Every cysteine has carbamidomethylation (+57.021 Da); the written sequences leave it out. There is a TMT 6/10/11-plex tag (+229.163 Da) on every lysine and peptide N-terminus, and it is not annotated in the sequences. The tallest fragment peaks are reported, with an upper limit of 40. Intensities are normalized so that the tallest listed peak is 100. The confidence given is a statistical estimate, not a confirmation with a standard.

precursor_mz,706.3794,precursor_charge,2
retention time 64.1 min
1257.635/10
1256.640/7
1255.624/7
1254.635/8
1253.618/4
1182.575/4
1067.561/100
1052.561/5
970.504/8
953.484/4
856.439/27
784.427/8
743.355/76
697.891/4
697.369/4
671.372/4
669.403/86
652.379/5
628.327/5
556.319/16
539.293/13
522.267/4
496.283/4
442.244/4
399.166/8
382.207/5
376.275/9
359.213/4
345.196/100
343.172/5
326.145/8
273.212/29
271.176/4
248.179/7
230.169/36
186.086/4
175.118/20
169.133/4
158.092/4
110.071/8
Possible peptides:
1) DPWDLPVGQR (0.99)
Elemental formula: C61[13C]4H99N16[15N]O18
Backbone bonds with an ion: 8 of 9
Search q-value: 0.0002
Measured neutral mass: 1410.744 Da
Marked peaks:
y1: 175.118
y5: 556.319
y6: 669.403
y7: 784.427
y8: 970.504
y9: 1067.561
b1: 345.196
b2: 442.244
b3: 628.327
b4: 743.355
b5: 856.439
b6: 953.484
b7: 1052.561
y1-NH3: 158.092
y3-NH3: 343.172
y5-NH3: 539.293
y6-NH3: 652.379
prec-H2O^2+: 697.369
internal-GQ: 186.086
internal-PVGQ: 382.207
internal-PWD: 399.166
cleaved tag: 230.169

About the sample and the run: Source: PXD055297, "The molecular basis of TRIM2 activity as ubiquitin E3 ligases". The study's record names Homo sapiens and Mus musculus. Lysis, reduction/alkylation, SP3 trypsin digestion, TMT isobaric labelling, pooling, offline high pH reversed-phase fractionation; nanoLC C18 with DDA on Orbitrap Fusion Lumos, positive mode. Recorded for this sample: method: TMT isobaric labelling, high pH reversed-phase fractionation, nanoLC-MS/MS DDA; fraction: fraction 10. Digestion of the proteins employed trypsin. Fragment ions were generated by HCD.